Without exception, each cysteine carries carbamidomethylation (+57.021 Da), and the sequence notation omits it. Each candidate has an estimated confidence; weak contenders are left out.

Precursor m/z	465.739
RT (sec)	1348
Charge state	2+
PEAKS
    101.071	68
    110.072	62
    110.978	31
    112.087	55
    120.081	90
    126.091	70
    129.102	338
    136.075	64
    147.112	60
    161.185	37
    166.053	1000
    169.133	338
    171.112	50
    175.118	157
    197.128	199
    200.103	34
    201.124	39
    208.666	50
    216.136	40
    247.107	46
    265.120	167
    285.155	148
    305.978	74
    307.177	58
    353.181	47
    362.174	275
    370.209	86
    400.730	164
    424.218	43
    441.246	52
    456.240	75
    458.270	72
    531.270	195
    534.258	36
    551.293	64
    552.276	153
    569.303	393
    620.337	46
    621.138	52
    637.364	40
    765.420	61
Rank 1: (+42.01)-KAQAQPVM(+15.99) (good, 85%)
Modified residues: acetylation on the N-terminus and oxidation on M8
Molecular formula: C39H67N11O13S
Monoisotopic mass: 929.4641 Da
Share of listed intensity explained: 63%
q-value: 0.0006
Measured neutral mass: 929.463 Da
Peaks accounted for:
166.05	y_1
265.12	y_2
362.17	y_3
171.11	b_1
370.21	b_3
441.25	b_4
569.30	b_5
285.16	b_5++
765.42	b_7
201.12	y_2-CH4SO
353.18	b_3-NH3
424.22	b_4-NH3
551.29	b_5-H2O
552.28	b_5-NH3
169.13	internal-PV-CO
197.13	internal-PV
200.10	internal-AQ
101.07	imm Q

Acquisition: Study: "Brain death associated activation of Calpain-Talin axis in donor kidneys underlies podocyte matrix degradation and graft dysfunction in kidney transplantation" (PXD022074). Sample species: Homo sapiens. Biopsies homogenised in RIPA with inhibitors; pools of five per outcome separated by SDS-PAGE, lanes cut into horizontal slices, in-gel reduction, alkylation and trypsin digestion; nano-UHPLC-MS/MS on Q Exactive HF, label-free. The sample: run type: fraction series; material: kidney cortex biopsy, pooled; fraction: gel slice 20. Peptides were generated by digestion with trypsin. Mass spectrometer: Q Exactive HF.